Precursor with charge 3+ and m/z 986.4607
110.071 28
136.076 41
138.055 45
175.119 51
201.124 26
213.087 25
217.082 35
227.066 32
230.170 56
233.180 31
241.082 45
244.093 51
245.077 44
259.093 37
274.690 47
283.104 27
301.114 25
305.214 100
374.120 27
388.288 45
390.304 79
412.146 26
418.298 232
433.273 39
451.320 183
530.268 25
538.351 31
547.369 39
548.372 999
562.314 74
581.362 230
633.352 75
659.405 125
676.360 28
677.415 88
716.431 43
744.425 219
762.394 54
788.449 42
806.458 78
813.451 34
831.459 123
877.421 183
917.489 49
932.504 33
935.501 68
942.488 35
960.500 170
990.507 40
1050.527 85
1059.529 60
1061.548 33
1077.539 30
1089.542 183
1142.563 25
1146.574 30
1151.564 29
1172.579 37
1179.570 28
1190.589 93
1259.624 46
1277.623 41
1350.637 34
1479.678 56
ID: (+304.21)-IYYSEETSSDQGNEDEEEPK(+304.21)
Match probability: 0.99
Not ruled out: none found
Mods: a TMTpro tag on the N-terminus and a TMTpro tag on K20 | Molecular formula: C113[13C]14H191N25[15N]4O51 | Explained intensity: 77% | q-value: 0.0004 | Protein match: 1-phosphatidylinositol 4,5-bisphosphate phosphodiesterase gamma-1 (PLCG1, P19174)
Interpreted peaks: Y immonium (136.076), internal SE (217.082), internal ED-18 (227.066), internal EE-18 (241.082), internal DQ (244.093), internal ED (245.077), internal EE (259.093), y2(2+) (274.690), internal DQG (301.114), cleaved tag (305.214), internal EDE (374.120), a1 (390.304), b1 (418.298), y1 (451.320), y2 (548.372), b2 (581.362), y3-18 (659.405), y3 (677.415), a3 (716.431), b3 (744.425), y4-18 (788.449), y4 (806.458), b4-18 (813.451), b4 (831.459), y5-18 (917.489), a5 (932.504), y5 (935.501), b5-18 (942.488), b5 (960.500), y6 (1050.527), a6 (1061.548), b6 (1089.542), b7-18 (1172.579), y7 (1179.570), b7 (1190.589), b8 (1277.623), y9 (1350.637), b10 (1479.678)

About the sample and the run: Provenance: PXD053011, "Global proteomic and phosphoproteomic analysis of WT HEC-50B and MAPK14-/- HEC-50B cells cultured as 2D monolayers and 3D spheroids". Sample from Homo sapiens. Experimental condition: strain: HEC-50B; material: cells; time: 12 days culture; extract: phosphopeptides (Fe-NTA enrichment); mixed conditions: wild type and MAPK14 knockout, 2D monolayer and 3D spheroid; fraction: 2. Peptides were generated by digestion with trypsin. How were the spectra acquired? On Orbitrap Exploris 480, using HCD.